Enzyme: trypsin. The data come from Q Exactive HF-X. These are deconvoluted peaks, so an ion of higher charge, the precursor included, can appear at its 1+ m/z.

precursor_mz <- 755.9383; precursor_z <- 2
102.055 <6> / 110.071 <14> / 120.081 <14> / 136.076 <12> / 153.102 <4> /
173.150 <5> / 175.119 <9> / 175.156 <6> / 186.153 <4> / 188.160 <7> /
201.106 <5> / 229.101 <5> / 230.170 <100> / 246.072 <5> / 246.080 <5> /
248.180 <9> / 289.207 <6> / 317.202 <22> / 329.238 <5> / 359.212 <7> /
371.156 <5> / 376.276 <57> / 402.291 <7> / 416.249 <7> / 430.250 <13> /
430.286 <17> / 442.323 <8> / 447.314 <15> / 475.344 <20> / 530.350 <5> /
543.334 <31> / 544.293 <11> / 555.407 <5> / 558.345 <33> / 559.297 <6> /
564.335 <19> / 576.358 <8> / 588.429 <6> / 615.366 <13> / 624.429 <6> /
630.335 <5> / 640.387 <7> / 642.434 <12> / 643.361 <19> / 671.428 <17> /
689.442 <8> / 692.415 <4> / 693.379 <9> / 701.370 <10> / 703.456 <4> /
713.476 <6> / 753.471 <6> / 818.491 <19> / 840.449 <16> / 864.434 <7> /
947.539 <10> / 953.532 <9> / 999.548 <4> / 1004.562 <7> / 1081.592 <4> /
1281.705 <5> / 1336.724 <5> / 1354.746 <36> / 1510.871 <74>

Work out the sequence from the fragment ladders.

Charge 2+ and m/z 755.9383 put the neutral mass of the precursor at 1509.862 Da.

From a start of water plus a proton (19.018), the y ions read from the C-terminal end:
y1 376.276: +357.258 = K(+229.16)
y3 564.335: +188.059 = a gap that fits G + M (order open)
y4 693.379: +129.044 = E
y5 840.449: +147.070 = F
y6 953.532: +113.083 = L/I
y7 1081.592: +128.060 = Q
Subtract the last y ion from the whole peptide (MH+): 429.28 = a gap that fits L/I + S, or T + V, after taking off the terminal +229.16 (order open)

b ions in order from the N-terminus, measured from a proton (1.007):
b1 317.202: +316.195 = S with the terminal +229.16
b2 430.286: +113.084 = L/I
b3 558.345: +128.059 = Q
b4 671.428: +113.083 = L/I
b5 818.491: +147.063 = F
b6 947.539: +129.048 = E
b7 1004.562: +57.023 = G
Spacing between the final b ion and MH+ minus water: 488.30 = a gap that fits K(+229.16) + M (order open)

The complement of y 376.276 lies 131.04 from b 1004.562: M

The assignment is [TMT6plex]-SLQLFEGMK[TMT6plex], and calculation gives its mass as 1509.863 Da. The masses do not tell L from I, so that choice is not read from the ladders.

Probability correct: 0.99
Peak assignments: {"376.276": "y1", "564.335": "y3", "693.379": "y4", "840.449": "y5", "953.532": "y6", "1081.592": "y7", "317.202": "b1", "430.286": "b2", "558.345": "b3", "671.428": "b4", "818.491": "b5", "947.539": "b6", "1004.562": "b7", "289.207": "a1", "402.291": "a2", "530.350": "a3", "1510.871": "precursor", "102.055": "immonium E", "120.081": "immonium F", "230.170": "intact tag"}